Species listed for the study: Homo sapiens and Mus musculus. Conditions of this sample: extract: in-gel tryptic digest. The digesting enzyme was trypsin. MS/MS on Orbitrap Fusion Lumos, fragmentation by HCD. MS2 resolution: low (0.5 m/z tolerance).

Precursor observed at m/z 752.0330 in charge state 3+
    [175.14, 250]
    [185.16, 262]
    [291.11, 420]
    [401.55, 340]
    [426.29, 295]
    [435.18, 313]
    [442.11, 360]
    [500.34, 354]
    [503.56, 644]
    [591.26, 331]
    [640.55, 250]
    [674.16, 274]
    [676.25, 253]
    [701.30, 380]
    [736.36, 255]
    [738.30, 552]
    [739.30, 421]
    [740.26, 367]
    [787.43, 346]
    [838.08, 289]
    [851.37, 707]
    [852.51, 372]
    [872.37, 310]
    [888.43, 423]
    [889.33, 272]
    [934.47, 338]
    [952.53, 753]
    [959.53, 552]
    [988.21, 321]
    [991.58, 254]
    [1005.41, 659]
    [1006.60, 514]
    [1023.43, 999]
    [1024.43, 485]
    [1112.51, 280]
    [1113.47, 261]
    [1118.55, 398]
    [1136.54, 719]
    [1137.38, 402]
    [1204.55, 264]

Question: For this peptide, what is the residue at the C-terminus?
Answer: Arginine, symbol R.

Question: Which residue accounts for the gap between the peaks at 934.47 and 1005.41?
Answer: The separation is 70.94, consistent with alanine (A) at residue mass 71.04.

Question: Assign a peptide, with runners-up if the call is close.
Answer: TQGNVFATDAILATLM(+15.99)SC(+125.05)TR, 0.99

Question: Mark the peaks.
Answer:
y1	175.14
y6(2+)	426.29
b5	500.34
b10(2+)	503.56
y4	591.26
b7-17	701.30
y5	738.30
y6	851.37
y6 iso1	852.51
b9	934.47
y7	952.53
b10	1005.41
b10 iso1	1006.60
y8	1023.43
y8 iso1	1024.43
b11	1118.55
y9	1136.54
y9 iso1	1137.38

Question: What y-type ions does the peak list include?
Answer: y1, y4, y5, y6, y7, y8 and y9.